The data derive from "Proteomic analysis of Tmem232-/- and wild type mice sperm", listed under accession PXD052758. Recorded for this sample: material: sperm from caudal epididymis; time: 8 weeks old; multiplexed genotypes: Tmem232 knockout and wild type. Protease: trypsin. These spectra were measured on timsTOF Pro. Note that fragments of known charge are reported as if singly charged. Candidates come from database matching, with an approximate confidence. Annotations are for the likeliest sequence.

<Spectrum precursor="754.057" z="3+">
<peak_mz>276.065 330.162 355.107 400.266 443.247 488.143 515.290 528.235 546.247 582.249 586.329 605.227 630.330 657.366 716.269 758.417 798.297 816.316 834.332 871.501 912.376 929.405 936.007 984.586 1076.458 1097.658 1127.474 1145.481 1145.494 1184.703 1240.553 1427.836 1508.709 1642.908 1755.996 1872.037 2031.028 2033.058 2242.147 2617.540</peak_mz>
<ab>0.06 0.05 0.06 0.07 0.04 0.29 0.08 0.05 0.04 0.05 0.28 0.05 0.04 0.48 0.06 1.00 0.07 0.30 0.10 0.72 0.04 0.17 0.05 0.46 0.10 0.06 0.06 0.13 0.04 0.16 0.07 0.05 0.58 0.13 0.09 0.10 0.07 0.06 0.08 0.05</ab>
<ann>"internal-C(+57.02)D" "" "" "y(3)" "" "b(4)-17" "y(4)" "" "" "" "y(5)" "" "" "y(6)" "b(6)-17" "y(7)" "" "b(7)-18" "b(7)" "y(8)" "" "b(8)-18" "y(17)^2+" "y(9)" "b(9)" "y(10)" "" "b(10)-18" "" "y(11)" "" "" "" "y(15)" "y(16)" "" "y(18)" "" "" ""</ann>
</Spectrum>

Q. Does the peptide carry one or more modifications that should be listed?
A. Yes, it is modified: carbamidomethylation on C3.

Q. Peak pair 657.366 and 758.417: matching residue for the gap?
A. Observed 101.051, residue mass 101.048, matched to threonine (T).

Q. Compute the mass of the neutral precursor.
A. Take the m/z, subtract 1.00728, multiply what remains by 3, and you get 2259.149 Da.

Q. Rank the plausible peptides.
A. QTC(+57.02)DLDTLESLLLTAADRPK, probability 0.99

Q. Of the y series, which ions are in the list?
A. y3, y4, y5, y6, y7, y8, y9, y10, y11, y15, y16, y17 and y18.

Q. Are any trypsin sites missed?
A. No.

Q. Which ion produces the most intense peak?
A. m/z 758.417 is y(7): the last 7 residues (TAADRPK), charge 1+.